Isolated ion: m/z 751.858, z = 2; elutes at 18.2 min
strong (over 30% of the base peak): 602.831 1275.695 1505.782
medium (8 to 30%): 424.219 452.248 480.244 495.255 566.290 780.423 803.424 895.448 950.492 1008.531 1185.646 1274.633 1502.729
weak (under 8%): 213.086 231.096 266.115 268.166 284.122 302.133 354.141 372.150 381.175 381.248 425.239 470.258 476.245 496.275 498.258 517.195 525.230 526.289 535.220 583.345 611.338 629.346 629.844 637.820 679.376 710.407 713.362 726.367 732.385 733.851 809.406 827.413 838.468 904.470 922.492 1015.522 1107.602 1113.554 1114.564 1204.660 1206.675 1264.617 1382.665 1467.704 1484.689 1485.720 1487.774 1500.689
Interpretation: SNSTYFAELDISR, probability 90%
Chemical formula: C65H99N17O24; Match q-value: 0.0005; From protein: Probable thioesterase YBR096W (YBR096W, P38256); Residues: 83-95
Peak identities: {"372.150": "b4-18", "535.220": "b5-18", "732.385": "y6", "803.424": "y7", "950.492": "y8", "1113.554": "y9", "1114.564": "y9 iso1"}

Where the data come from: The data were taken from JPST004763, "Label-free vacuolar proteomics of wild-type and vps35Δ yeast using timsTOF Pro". The sample originates from Saccharomyces cerevisiae. The sample: strain: BY4741; material: isolated vacuoles; genotype: wild type; time: stationary phase. Proteins were digested with trypsin. Instrument used: timsTOF Pro.